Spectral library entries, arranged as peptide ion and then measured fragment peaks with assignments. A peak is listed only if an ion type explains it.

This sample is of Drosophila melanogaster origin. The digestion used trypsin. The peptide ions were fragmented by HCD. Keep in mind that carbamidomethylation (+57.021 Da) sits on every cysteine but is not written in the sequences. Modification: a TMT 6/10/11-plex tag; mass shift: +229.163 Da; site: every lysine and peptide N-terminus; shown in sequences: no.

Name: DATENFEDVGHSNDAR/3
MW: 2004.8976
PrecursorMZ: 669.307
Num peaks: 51
110.072 53 immonium H
112.087 4 immonium R-NH3
120.081 100 immonium F
158.093 8 y1-NH3
167.093 12 int GH-CO
175.119 24 y1
195.088 16 int GH
226.083 5 int EN-H2O
227.066 4 int ED-H2O
229.130 5 y2-NH3
230.170 8 tag ion
244.093 3 int EN
245.077 3 int ED
246.156 90 y2
277.119 4 int FE
282.120 5 int GHS
317.110 5 int SND
344.158 3 y3-NH3
345.197 15 b1
350.163 11 y6++
361.183 4 y3
378.674 3 y7++
381.189 3 int VGHS
388.240 5 a2
392.146 4 int FED
416.235 20 b2
454.169 6 int HSND
475.228 4 y4
489.289 6 a3
499.273 12 b3-H2O
517.283 35 b3
562.259 39 y5
618.331 13 a4
628.315 3 b4-H2O
646.326 53 b4
682.291 3 y6-NH3
699.317 16 y6
732.374 13 a5
739.312 4 y7-NH3
756.340 42 y7
760.369 81 b5
855.408 18 y8
879.442 9 a6
907.437 11 b6
970.435 18 y9
1036.482 6 b7
1099.478 9 y10
1133.497 4 b8-H2O
1134.483 6 b8-NH3
1151.508 30 b8
1307.595 5 b10
ID confidence: confident

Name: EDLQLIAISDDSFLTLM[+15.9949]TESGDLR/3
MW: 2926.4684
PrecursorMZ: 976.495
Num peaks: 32
120.081 23 immonium F
175.071 6 int SD-CO
175.119 23 y1
187.144 8 int LT-CO
201.124 4 int IS
203.066 8 int SD
215.139 5 int LT
230.170 14 tag ion
270.194 4 y2-H2O
271.177 6 y2-NH3
288.203 67 y2
300.083 4 int SDD-H2O
318.093 8 int SDD
331.218 6 a1
359.213 4 b1
405.125 7 int SDDS
460.252 6 y4
474.240 43 b2
530.256 4 y5-NH3
547.284 11 y5
587.324 22 b3
676.326 6 y6
687.388 17 a4
715.383 100 b4
777.373 9 y7
800.473 8 a5
828.467 60 b5
860.412 5 y8-CH4SO
941.550 21 b6
973.498 5 y9-CH4SO
1012.587 19 b7
1074.539 12 y10-CH4SO
ID confidence: confident